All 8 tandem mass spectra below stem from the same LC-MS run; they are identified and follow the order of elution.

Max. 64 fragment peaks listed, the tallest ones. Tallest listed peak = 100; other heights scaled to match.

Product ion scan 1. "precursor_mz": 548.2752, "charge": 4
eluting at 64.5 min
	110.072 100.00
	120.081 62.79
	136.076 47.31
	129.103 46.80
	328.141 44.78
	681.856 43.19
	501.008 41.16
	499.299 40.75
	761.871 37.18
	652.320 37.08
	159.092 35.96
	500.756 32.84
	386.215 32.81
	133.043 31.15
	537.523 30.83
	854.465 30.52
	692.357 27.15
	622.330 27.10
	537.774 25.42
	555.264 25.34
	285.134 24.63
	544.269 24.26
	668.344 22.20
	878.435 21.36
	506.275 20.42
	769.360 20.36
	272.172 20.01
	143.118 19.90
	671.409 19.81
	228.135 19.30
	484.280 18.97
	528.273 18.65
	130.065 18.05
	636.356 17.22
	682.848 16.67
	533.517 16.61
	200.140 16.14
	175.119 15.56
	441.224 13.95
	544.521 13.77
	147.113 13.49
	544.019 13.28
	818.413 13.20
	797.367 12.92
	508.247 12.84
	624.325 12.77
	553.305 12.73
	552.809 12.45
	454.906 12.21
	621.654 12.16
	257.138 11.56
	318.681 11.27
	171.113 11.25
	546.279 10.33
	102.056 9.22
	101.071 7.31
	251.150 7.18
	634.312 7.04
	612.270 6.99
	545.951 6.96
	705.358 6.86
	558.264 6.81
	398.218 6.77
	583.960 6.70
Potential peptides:
* [Carbamyl]-FHINLC[Carbamidomethyl]SGNHIAFHLNPR 99%
Chemical formula: C97H144N32O25S
Precursor mass error: +0.7 ppm
Explained intensity: 60%
Neutral mass: 2189.072 Da
Fragment annotation:
	110.072 100.00 H immonium
	120.081 62.79 F immonium
	136.076 47.31 n/a
	129.103 46.80 n/a
	328.141 44.78 b2
	681.856 43.19 y12++
	501.008 41.16 y17++++ isotope
	499.299 40.75 y4
	761.871 37.18 y13++
	652.320 37.08 n/a
	159.092 35.96 n/a
	500.756 32.84 y17++++
	386.215 32.81 y3
	133.043 31.15 C(cam) immonium
	537.523 30.83 n/a
	854.465 30.52 y7
	692.357 27.15 n/a
	622.330 27.10 n/a
	537.774 25.42 n/a
	555.264 25.34 b4
	285.134 24.63 internal-FH
	544.269 24.26 parent-NH3++++ isotope
	668.344 22.20 n/a
	878.435 21.36 n/a
	506.275 20.42 n/a
	769.360 20.36 b13-NH3++
	272.172 20.01 y2
	143.118 19.90 n/a
	671.409 19.81 n/a
	228.135 19.30 internal-IN
	484.280 18.97 y8++
	528.273 18.65 n/a
	130.065 18.05 n/a
	636.356 17.22 y5
	682.848 16.67 n/a
	533.517 16.61 n/a
	200.140 16.14 internal-IN-CO
	175.119 15.56 y1
	441.224 13.95 b3
	544.521 13.77 parent-NH3++++ 2nd isotope
	147.113 13.49 n/a
	544.019 13.28 parent-NH3++++
	818.413 13.20 y14++
	797.367 12.92 n/a
	508.247 12.84 y13+++
	624.325 12.77 n/a
	553.305 12.73 n/a
	552.809 12.45 y9++
	454.906 12.21 y12+++
	621.654 12.16 y16+++
	257.138 11.56 internal-FH-CO
	318.681 11.27 y5++
	171.113 11.25 n/a
	546.279 10.33 n/a
	102.056 9.22 n/a
	101.071 7.31 n/a
	251.150 7.18 internal-HI
	634.312 7.04 n/a
	612.270 6.99 b10++
	545.951 6.96 n/a
	705.358 6.86 n/a
	558.264 6.81 n/a
	398.218 6.77 internal-FHL
	583.960 6.70 y15+++

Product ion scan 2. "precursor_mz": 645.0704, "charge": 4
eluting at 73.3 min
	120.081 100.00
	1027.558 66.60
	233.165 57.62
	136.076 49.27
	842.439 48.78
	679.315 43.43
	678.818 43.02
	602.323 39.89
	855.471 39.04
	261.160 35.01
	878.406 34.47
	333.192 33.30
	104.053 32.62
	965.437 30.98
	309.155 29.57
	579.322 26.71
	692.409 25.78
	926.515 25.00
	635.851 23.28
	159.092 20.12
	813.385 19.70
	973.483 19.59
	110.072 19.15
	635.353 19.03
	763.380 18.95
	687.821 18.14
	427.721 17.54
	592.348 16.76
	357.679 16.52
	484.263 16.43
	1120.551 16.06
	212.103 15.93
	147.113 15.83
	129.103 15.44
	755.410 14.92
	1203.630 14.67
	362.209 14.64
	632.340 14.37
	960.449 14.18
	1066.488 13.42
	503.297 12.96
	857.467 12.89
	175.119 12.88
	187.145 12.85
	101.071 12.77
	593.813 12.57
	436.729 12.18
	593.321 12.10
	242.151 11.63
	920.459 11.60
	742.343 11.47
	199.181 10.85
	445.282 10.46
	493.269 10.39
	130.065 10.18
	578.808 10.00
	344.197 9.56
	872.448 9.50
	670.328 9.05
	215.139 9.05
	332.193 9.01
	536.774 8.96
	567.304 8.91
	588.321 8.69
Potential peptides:
* HKFMVQTIFAPPNTSDMEAVWK 99%
Chemical formula: C118H177N29O32S2
Precursor mass error: -1.2 ppm
Explained intensity: 58%
Neutral mass: 2576.252 Da
Fragment annotation:
	120.081 100.00 F immonium
	1027.558 66.60 n/a
	233.165 57.62 internal-IF-CO
	136.076 49.27 n/a
	842.439 48.78 n/a
	679.315 43.43 y12-NH3++
	678.818 43.02 y12-H2O++
	602.323 39.89 b10++
	855.471 39.04 n/a
	261.160 35.01 internal-IF
	878.406 34.47 y7
	333.192 33.30 y2
	104.053 32.62 M immonium
	965.437 30.98 y8
	309.155 29.57 internal-PPN
	579.322 26.71 n/a
	692.409 25.78 n/a
	926.515 25.00 n/a
	635.851 23.28 n/a
	159.092 20.12 W immonium
	813.385 19.70 n/a
	973.483 19.59 n/a
	110.072 19.15 H immonium
	635.353 19.03 n/a
	763.380 18.95 y6
	687.821 18.14 y12++
	427.721 17.54 b7-H2O++
	592.348 16.76 n/a
	357.679 16.52 n/a
	484.263 16.43 b8-H2O++
	1120.551 16.06 n/a
	212.103 15.93 internal-PN
	147.113 15.83 y1
	129.103 15.44 y1-H2O
	755.410 14.92 n/a
	1203.630 14.67 b10
	362.209 14.64 internal-TIF
	632.340 14.37 y5
	960.449 14.18 n/a
	1066.488 13.42 y9
	503.297 12.96 y4
	857.467 12.89 n/a
	175.119 12.88 n/a
	187.145 12.85 internal-TI-CO
	101.071 12.77 Q immonium
	593.813 12.57 b10-NH3++
	436.729 12.18 b7++
	593.321 12.10 b10-H2O++
	242.151 11.63 n/a
	920.459 11.60 n/a
	742.343 11.47 n/a
	199.181 10.85 n/a
	445.282 10.46 n/a
	493.269 10.39 b8++
	130.065 10.18 n/a
	578.808 10.00 n/a
	344.197 9.56 internal-TIF-H2O
	872.448 9.50 b7
	670.328 9.05 n/a
	215.139 9.05 internal-TI
	332.193 9.01 n/a
	536.774 8.96 n/a
	567.304 8.91 n/a
	588.321 8.69 n/a

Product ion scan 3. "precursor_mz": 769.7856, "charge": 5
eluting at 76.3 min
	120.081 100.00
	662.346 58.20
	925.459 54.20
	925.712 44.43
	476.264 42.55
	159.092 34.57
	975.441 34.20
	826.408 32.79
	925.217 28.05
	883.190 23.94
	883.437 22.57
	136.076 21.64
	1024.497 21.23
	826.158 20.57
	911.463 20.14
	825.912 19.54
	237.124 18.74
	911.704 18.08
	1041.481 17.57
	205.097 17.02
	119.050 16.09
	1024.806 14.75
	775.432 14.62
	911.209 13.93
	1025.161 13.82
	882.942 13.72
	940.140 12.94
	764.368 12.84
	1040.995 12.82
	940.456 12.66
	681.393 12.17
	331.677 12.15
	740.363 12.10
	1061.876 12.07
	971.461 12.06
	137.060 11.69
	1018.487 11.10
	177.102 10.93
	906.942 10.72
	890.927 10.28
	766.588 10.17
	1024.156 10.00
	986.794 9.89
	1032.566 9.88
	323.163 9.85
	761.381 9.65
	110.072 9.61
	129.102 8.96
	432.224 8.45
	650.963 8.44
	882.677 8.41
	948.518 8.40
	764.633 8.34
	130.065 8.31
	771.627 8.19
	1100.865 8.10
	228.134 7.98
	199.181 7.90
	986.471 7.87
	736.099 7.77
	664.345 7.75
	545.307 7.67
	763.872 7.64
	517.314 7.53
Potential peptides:
* FGINIPHKFSIHNYKVPTFC[Carbamidomethyl]DHC[Carbamidomethyl]GSLLWGIMR 90%
Chemical formula: C177H262N48O43S3
Precursor mass error: -0.9 ppm
Explained intensity: 42%
Neutral mass: 3843.892 Da
Fragment annotation:
	120.081 100.00 F immonium
	662.346 58.20 y5
	925.459 54.20 n/a
	925.712 44.43 n/a
	476.264 42.55 y4
	159.092 34.57 W immonium
	975.441 34.20 y16++
	826.408 32.79 n/a
	925.217 28.05 n/a
	883.190 23.94 n/a
	883.437 22.57 n/a
	136.076 21.64 Y immonium
	1024.497 21.23 b26+++ isotope
	826.158 20.57 n/a
	911.463 20.14 n/a
	825.912 19.54 n/a
	237.124 18.74 n/a
	911.704 18.08 n/a
	1041.481 17.57 n/a
	205.097 17.02 b2
	119.050 16.09 n/a
	1024.806 14.75 n/a
	775.432 14.62 y6
	911.209 13.93 n/a
	1025.161 13.82 n/a
	882.942 13.72 n/a
	940.140 12.94 n/a
	764.368 12.84 n/a
	1040.995 12.82 n/a
	940.456 12.66 n/a
	681.393 12.17 n/a
	331.677 12.15 y5++
	740.363 12.10 n/a
	1061.876 12.07 n/a
	971.461 12.06 n/a
	137.060 11.69 n/a
	1018.487 11.10 n/a
	177.102 10.93 a2
	906.942 10.72 n/a
	890.927 10.28 n/a
	766.588 10.17 n/a
	1024.156 10.00 b26+++
	986.794 9.89 n/a
	1032.566 9.88 y9
	323.163 9.85 y5-NH3++
	761.381 9.65 n/a
	110.072 9.61 H immonium
	129.102 8.96 n/a
	432.224 8.45 b4
	650.963 8.44 n/a
	882.677 8.41 n/a
	948.518 8.40 b16++
	764.633 8.34 n/a
	130.065 8.31 n/a
	771.627 8.19 n/a
	1100.865 8.10 y27+++
	228.134 7.98 internal-IN
	199.181 7.90 n/a
	986.471 7.87 b25+++
	736.099 7.77 n/a
	664.345 7.75 n/a
	545.307 7.67 b5
	763.872 7.64 n/a
	517.314 7.53 a5

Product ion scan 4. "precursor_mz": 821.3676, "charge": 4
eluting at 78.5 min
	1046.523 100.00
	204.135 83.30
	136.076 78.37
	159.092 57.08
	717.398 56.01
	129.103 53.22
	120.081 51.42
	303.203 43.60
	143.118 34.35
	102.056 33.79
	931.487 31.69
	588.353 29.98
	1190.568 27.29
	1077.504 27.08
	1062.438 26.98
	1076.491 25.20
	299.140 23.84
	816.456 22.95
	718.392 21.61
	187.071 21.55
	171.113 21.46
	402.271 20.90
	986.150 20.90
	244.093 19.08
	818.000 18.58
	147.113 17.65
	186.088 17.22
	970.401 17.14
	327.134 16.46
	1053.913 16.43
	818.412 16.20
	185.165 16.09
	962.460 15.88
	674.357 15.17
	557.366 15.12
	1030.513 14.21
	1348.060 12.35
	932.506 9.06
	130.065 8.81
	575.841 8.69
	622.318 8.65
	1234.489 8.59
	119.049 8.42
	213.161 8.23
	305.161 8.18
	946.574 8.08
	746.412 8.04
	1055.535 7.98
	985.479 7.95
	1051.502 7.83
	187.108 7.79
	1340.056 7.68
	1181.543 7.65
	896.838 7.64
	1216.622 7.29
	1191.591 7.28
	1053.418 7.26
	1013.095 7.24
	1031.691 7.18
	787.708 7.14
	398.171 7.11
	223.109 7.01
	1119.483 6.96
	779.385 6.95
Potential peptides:
* GGAFDGTMNGPFGHGYGEGAGEGIDDVEWVVGK 90%
Chemical formula: C144H204N38O49S
Precursor mass error: +1.6 ppm
Explained intensity: 65%
Neutral mass: 3281.441 Da
Fragment annotation:
	1046.523 100.00 y9
	204.135 83.30 y2
	136.076 78.37 Y immonium
	159.092 57.08 W immonium
	717.398 56.01 y6
	129.103 53.22 y1-H2O
	120.081 51.42 F immonium
	303.203 43.60 y3
	143.118 34.35 internal-GI-CO
	102.056 33.79 E immonium
	931.487 31.69 y8
	588.353 29.98 y5
	1190.568 27.29 n/a
	1077.504 27.08 n/a
	1062.438 26.98 b23++
	1076.491 25.20 n/a
	299.140 23.84 n/a
	816.456 22.95 y7
	718.392 21.61 n/a
	187.071 21.55 internal-GE
	171.113 21.46 internal-GI
	402.271 20.90 y4
	986.150 20.90 n/a
	244.093 19.08 internal-GEG
	818.000 18.58 n/a
	147.113 17.65 y1
	186.088 17.22 b3
	970.401 17.14 n/a
	327.134 16.46 n/a
	1053.913 16.43 b23-NH3++
	818.412 16.20 n/a
	185.165 16.09 n/a
	962.460 15.88 n/a
	674.357 15.17 n/a
	557.366 15.12 n/a
	1030.513 14.21 n/a
	1348.060 12.35 b28++
	932.506 9.06 n/a
	130.065 8.81 n/a
	575.841 8.69 n/a
	622.318 8.65 n/a
	1234.489 8.59 n/a
	119.049 8.42 n/a
	213.161 8.23 n/a
	305.161 8.18 n/a
	946.574 8.08 n/a
	746.412 8.04 n/a
	1055.535 7.98 n/a
	985.479 7.95 n/a
	1051.502 7.83 n/a
	187.108 7.79 y2-NH3
	1340.056 7.68 n/a
	1181.543 7.65 n/a
	896.838 7.64 n/a
	1216.622 7.29 y11
	1191.591 7.28 n/a
	1053.418 7.26 b23-H2O++
	1013.095 7.24 n/a
	1031.691 7.18 n/a
	787.708 7.14 n/a
	398.171 7.11 n/a
	223.109 7.01 n/a
	1119.483 6.96 n/a
	779.385 6.95 n/a

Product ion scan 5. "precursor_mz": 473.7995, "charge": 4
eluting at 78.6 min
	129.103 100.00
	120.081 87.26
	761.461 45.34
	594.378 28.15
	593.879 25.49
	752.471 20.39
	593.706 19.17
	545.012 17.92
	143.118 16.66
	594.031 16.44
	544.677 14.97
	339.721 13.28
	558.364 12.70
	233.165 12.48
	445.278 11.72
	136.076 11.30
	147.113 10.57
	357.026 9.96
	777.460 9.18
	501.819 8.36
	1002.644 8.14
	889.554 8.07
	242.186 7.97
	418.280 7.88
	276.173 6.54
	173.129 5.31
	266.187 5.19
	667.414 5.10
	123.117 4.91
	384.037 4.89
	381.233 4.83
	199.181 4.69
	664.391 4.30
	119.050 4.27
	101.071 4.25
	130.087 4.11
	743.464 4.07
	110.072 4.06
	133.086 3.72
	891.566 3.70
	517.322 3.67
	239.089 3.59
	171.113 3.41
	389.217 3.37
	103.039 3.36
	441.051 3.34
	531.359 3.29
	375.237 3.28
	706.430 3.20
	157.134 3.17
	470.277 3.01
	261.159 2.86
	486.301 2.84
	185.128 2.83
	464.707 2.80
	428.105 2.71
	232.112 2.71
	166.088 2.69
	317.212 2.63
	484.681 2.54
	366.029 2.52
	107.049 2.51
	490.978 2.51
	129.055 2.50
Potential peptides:
* IFKGIFAIIKPFLKEK 99%
Chemical formula: C96H154N20O19
Precursor mass error: -0.5 ppm
Explained intensity: 77%
Neutral mass: 1891.169 Da
Fragment annotation:
	129.103 100.00 y1-H2O
	120.081 87.26 F immonium
	761.461 45.34 y6
	594.378 28.15 y10++ isotope
	593.879 25.49 y10++
	752.471 20.39 y13++
	593.706 19.17 y15+++
	545.012 17.92 y14+++ isotope
	143.118 16.66 internal-GI-CO
	594.031 16.44 n/a
	544.677 14.97 y14+++
	339.721 13.28 n/a
	558.364 12.70 y9++
	233.165 12.48 a2
	445.278 11.72 y7++
	136.076 11.30 n/a
	147.113 10.57 y1
	357.026 9.96 n/a
	777.460 9.18 b7
	501.819 8.36 y8++
	1002.644 8.14 y8
	889.554 8.07 y7
	242.186 7.97 internal-IK
	418.280 7.88 n/a
	276.173 6.54 internal-FK
	173.129 5.31 n/a
	266.187 5.19 n/a
	667.414 5.10 y11++
	123.117 4.91 n/a
	384.037 4.89 n/a
	381.233 4.83 y6++
	199.181 4.69 n/a
	664.391 4.30 y5
	119.050 4.27 n/a
	101.071 4.25 n/a
	130.087 4.11 y1-NH3
	743.464 4.07 y13-H2O++
	110.072 4.06 n/a
	133.086 3.72 n/a
	891.566 3.70 n/a
	517.322 3.67 n/a
	239.089 3.59 n/a
	171.113 3.41 internal-GI
	389.217 3.37 internal-GIFA
	103.039 3.36 n/a
	441.051 3.34 n/a
	531.359 3.29 n/a
	375.237 3.28 n/a
	706.430 3.20 b6
	157.134 3.17 internal-AI-CO
	470.277 3.01 n/a
	261.159 2.86 b2
	486.301 2.84 n/a
	185.128 2.83 internal-AI
	464.707 2.80 n/a
	428.105 2.71 n/a
	232.112 2.71 n/a
	166.088 2.69 n/a
	317.212 2.63 n/a
	484.681 2.54 n/a
	366.029 2.52 n/a
	107.049 2.51 n/a
	490.978 2.51 n/a
	129.055 2.50 n/a

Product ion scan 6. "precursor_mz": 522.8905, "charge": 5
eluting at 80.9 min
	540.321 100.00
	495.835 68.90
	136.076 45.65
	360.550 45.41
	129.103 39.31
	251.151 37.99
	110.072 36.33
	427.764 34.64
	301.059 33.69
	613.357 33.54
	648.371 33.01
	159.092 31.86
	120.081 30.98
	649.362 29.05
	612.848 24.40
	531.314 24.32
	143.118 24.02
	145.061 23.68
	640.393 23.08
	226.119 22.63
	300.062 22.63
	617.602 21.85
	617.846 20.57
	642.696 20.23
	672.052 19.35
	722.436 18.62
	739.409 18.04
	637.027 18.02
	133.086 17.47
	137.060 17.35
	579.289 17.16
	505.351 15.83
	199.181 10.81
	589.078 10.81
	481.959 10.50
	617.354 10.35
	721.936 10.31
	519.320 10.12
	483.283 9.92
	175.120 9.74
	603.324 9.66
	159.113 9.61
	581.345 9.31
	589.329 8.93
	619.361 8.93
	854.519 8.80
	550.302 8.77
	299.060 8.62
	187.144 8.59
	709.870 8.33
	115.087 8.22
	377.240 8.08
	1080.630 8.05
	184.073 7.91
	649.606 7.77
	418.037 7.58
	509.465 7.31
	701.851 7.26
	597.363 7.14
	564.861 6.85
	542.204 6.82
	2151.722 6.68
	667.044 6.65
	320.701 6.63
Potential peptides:
* [Carbamyl]-TLHTTASNWLHLIPQTLSHLKR 99%
Chemical formula: C117H188N36O32
Precursor mass error: -1.1 ppm
Explained intensity: 40%
Neutral mass: 2609.416 Da
Fragment annotation:
	540.321 100.00 y9++
	495.835 68.90 n/a
	136.076 45.65 n/a
	360.550 45.41 y9+++
	129.103 39.31 n/a
	251.151 37.99 n/a
	110.072 36.33 H immonium
	427.764 34.64 y7++
	301.059 33.69 n/a
	613.357 33.54 n/a
	648.371 33.01 y16+++
	159.092 31.86 W immonium
	120.081 30.98 n/a
	649.362 29.05 n/a
	612.848 24.40 n/a
	531.314 24.32 y9-H2O++
	143.118 24.02 n/a
	145.061 23.68 b1
	640.393 23.08 y5
	226.119 22.63 n/a
	300.062 22.63 n/a
	617.602 21.85 n/a
	617.846 20.57 n/a
	642.696 20.23 n/a
	672.052 19.35 y17+++
	722.436 18.62 n/a
	739.409 18.04 y19+++
	637.027 18.02 n/a
	133.086 17.47 n/a
	137.060 17.35 n/a
	579.289 17.16 b5-H2O
	505.351 15.83 n/a
	199.181 10.81 n/a
	589.078 10.81 n/a
	481.959 10.50 n/a
	617.354 10.35 n/a
	721.936 10.31 y12++
	519.320 10.12 y13+++
	483.283 9.92 y8-NH3++
	175.120 9.74 y1
	603.324 9.66 n/a
	159.113 9.61 n/a
	581.345 9.31 y14+++
	589.329 8.93 n/a
	619.361 8.93 y15+++
	854.519 8.80 y7
	550.302 8.77 n/a
	299.060 8.62 n/a
	187.144 8.59 n/a
	709.870 8.33 b12++
	115.087 8.22 n/a
	377.240 8.08 y6++
	1080.630 8.05 n/a
	184.073 7.91 n/a
	649.606 7.77 n/a
	418.037 7.58 n/a
	509.465 7.31 n/a
	701.851 7.26 n/a
	597.363 7.14 n/a
	564.861 6.85 n/a
	542.204 6.82 n/a
	2151.722 6.68 n/a
	667.044 6.65 n/a
	320.701 6.63 y5++

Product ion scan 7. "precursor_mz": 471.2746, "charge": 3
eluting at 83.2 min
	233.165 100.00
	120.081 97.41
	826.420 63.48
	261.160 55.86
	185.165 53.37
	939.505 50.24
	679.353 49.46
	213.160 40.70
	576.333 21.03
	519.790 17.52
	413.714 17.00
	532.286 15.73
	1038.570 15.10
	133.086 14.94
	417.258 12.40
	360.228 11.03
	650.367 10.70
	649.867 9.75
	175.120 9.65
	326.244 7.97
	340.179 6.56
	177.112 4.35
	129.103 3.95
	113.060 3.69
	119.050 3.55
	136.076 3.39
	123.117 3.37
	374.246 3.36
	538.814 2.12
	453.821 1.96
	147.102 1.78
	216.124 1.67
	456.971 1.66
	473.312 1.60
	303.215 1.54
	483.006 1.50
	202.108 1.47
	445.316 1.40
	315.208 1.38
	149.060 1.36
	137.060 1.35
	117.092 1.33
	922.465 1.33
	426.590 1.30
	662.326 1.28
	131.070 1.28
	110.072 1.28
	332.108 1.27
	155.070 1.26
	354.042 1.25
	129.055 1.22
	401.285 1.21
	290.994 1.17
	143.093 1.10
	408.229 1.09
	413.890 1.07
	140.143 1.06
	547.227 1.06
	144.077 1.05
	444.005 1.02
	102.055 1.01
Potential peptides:
* LFLVLFFDNKR 99%
Chemical formula: C70H106N16O15
Precursor mass error: -0.3 ppm
Explained intensity: 90%
Neutral mass: 1410.802 Da
Fragment annotation:
	233.165 100.00 a2
	120.081 97.41 F immonium
	826.420 63.48 y6
	261.160 55.86 b2
	185.165 53.37 internal-LV-CO
	939.505 50.24 y7
	679.353 49.46 y5
	213.160 40.70 internal-LV
	576.333 21.03 y9++
	519.790 17.52 y8++
	413.714 17.00 y6++
	532.286 15.73 y4
	1038.570 15.10 y8
	133.086 14.94 n/a
	417.258 12.40 y3
	360.228 11.03 internal-FLV
	650.367 10.70 y10++ isotope
	649.867 9.75 y10++
	175.120 9.65 y1
	326.244 7.97 internal-LVL
	340.179 6.56 y5++
	177.112 4.35 n/a
	129.103 3.95 n/a
	113.060 3.69 n/a
	119.050 3.55 n/a
	136.076 3.39 n/a
	123.117 3.37 n/a
	374.246 3.36 b3
	538.814 2.12 n/a
	453.821 1.96 n/a
	147.102 1.78 n/a
	216.124 1.67 n/a
	456.971 1.66 n/a
	473.312 1.60 b4
	303.215 1.54 y2
	483.006 1.50 n/a
	202.108 1.47 n/a
	445.316 1.40 a4
	315.208 1.38 n/a
	149.060 1.36 n/a
	137.060 1.35 n/a
	117.092 1.33 n/a
	922.465 1.33 n/a
	426.590 1.30 n/a
	662.326 1.28 y5-NH3
	131.070 1.28 n/a
	110.072 1.28 n/a
	332.108 1.27 n/a
	155.070 1.26 n/a
	354.042 1.25 n/a
	129.055 1.22 n/a
	401.285 1.21 n/a
	290.994 1.17 n/a
	143.093 1.10 n/a
	408.229 1.09 internal-LFF
	413.890 1.07 n/a
	140.143 1.06 n/a
	547.227 1.06 n/a
	144.077 1.05 n/a
	444.005 1.02 n/a
	102.055 1.01 n/a

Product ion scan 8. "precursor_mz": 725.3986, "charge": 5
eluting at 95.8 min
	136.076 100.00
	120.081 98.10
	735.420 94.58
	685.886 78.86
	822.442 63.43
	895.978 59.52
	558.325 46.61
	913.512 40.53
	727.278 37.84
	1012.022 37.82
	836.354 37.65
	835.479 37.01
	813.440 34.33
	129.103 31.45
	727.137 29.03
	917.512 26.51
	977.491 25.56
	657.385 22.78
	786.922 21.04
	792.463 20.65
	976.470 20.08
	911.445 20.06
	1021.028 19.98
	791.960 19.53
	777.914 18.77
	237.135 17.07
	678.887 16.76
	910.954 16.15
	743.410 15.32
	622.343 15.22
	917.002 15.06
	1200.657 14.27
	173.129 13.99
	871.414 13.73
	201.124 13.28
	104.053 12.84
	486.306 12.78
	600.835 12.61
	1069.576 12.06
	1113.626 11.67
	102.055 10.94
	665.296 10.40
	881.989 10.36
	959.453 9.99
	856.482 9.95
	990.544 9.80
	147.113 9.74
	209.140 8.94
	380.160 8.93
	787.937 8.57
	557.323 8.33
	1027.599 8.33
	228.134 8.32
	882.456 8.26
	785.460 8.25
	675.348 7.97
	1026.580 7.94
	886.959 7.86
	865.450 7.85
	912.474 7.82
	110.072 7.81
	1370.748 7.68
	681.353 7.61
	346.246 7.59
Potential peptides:
* LKASLDRPFTNLESAFYSIVGLSSLGAQVPDAKK 99%
Chemical formula: C164H264N42O50
Precursor mass error: +4.4 ppm
Explained intensity: 73%
Neutral mass: 3621.957 Da
Fragment annotation:
	136.076 100.00 Y immonium
	120.081 98.10 F immonium
	735.420 94.58 y15++
	685.886 78.86 y14++
	822.442 63.43 b15++
	895.978 59.52 b16++
	558.325 46.61 y5
	913.512 40.53 y9
	727.278 37.84 n/a
	1012.022 37.82 b18-H2O++
	836.354 37.65 n/a
	835.479 37.01 y17++
	813.440 34.33 b15-H2O++
	129.103 31.45 y1-H2O
	727.137 29.03 n/a
	917.512 26.51 n/a
	977.491 25.56 n/a
	657.385 22.78 y6
	786.922 21.04 b14++
	792.463 20.65 y16++ isotope
	976.470 20.08 n/a
	911.445 20.06 n/a
	1021.028 19.98 b18++
	791.960 19.53 y16++
	777.914 18.77 b14-H2O++
	237.135 17.07 n/a
	678.887 16.76 b12++
	910.954 16.15 n/a
	743.410 15.32 b13++
	622.343 15.22 b11++
	917.002 15.06 y18++
	1200.657 14.27 y12
	173.129 13.99 internal-SL-CO
	871.414 13.73 n/a
	201.124 13.28 internal-SL
	104.053 12.84 n/a
	486.306 12.78 n/a
	600.835 12.61 y12++
	1069.576 12.06 y21++
	1113.626 11.67 y11
	102.055 10.94 E immonium
	665.296 10.40 n/a
	881.989 10.36 n/a
	959.453 9.99 n/a
	856.482 9.95 y8
	990.544 9.80 y19++
	147.113 9.74 y1
	209.140 8.94 n/a
	380.160 8.93 n/a
	787.937 8.57 n/a
	557.323 8.33 y11++
	1027.599 8.33 n/a
	228.134 8.32 internal-NL
	882.456 8.26 n/a
	785.460 8.25 y7
	675.348 7.97 n/a
	1026.580 7.94 n/a
	886.959 7.86 b16-H2O++
	865.450 7.85 n/a
	912.474 7.82 n/a
	110.072 7.81 n/a
	1370.748 7.68 y14
	681.353 7.61 n/a
	346.246 7.59 y3

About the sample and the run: The sample was obtained from Homo sapiens. Conditions of this sample: extract: K-GG peptide immunoprecipitation; treatment: none. Digestion of the proteins employed trypsin. Ions fragmented via HCD.